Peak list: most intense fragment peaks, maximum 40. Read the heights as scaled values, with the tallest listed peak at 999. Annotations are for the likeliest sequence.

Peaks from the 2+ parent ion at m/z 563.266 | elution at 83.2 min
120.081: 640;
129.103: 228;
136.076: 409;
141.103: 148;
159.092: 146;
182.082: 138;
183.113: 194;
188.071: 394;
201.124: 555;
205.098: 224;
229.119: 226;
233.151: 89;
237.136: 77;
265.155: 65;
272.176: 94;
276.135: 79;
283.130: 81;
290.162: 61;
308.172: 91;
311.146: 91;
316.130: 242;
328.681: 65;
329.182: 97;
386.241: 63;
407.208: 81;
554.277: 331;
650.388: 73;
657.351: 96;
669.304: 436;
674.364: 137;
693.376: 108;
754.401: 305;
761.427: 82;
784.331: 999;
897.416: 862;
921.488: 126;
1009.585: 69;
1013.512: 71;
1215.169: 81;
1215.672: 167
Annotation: 407.208 (y3); 554.277 (y4); 669.304 (y5); 784.331 (y6); 897.416 (y7); 229.119 (b2); 201.124 (a2); 120.081 (F immonium)
Candidate peptides:
1. EVIDDFMTR (prob. 99%)
Calculated monoisotopic mass: 1124.5172 Da
Intensity explained: 48%
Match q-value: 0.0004
Species: Homo sapiens
Observed mass: 1124.517 Da
Order not fixed by the main ion series: E1-V2, M7-R9

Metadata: Organism: Homo sapiens. Sample conditions: material: lung tumor tissue; clinical group: non-small cell lung carcinoma; extract: MHC class I immunoprecipitation (W6/32), eluted peptides. Digestion: none; peptides measured without protease treatment. Mass spectrometer: orbitrap.